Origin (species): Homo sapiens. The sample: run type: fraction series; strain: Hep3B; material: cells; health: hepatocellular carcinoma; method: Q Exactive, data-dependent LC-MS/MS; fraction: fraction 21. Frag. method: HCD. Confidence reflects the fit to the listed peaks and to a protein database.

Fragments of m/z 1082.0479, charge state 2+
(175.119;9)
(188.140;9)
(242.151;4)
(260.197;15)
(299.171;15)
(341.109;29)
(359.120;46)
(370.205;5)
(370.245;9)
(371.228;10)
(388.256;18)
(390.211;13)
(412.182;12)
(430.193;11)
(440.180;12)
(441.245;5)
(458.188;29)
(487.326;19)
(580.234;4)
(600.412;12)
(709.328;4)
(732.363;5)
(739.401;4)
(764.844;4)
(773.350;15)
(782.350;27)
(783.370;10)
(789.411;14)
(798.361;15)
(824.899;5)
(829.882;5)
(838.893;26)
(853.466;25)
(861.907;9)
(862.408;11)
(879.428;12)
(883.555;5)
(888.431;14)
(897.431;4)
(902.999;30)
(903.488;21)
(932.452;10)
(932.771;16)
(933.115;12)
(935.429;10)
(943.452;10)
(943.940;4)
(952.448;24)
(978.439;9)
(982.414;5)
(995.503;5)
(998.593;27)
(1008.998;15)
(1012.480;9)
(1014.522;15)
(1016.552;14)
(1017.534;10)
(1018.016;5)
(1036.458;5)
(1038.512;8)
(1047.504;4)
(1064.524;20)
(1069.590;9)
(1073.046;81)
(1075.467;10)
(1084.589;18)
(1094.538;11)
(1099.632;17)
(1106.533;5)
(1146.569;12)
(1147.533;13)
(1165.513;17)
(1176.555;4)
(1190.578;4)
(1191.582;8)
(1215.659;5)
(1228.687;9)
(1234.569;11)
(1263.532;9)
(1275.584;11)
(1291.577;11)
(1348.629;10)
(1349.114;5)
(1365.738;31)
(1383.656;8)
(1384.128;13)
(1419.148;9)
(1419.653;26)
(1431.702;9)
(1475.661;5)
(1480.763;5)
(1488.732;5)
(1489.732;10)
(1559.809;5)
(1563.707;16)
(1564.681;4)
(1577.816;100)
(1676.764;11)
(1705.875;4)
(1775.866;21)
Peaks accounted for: y2 260.20, y3 388.26, y4 487.33, y5 600.41, y9 998.59, y10 1099.63, y11 1228.69, y12 1365.74, y13 1480.76, y14 1577.82, y14++ 789.41, y15++ 853.47, y16++ 903.00, y18++ 1017.53, b3 359.12, b4 458.19, b7 798.36, b8 935.43, b10 1165.51, b14 1563.71, b14++ 782.35, b15 1676.76, b15++ 838.89, b16 1775.87, b16++ 888.43, b17++ 952.45, b18++ 1009.00, y3-H2O 370.25, y3-NH3 371.23, y13-NH3++ 732.36, y14-H2O 1559.81, b3-H2O 341.11, b4-H2O 440.18, b13-NH3++ 709.33, b14-H2O++ 773.35, b15-H2O++ 829.88, b16-H2O++ 879.43, b17-H2O++ 943.45, b17-NH3++ 943.94, a4 430.19, p-H2O++ 1073.05, int. QL 242.15, int. PDHET 580.23
Ranked matches:
- ENDVKPDHETPATEIVQLK | 99%
Mods: none; Chemical formula: C93H151N25O34; Monoisotopic mass: 2162.0855 Da; Error: -2.0 ppm; Bond coverage: 14 of 18; Neutral mass: 2162.081 Da; Residues whose order the peaks leave open: N2-D3, P11-E14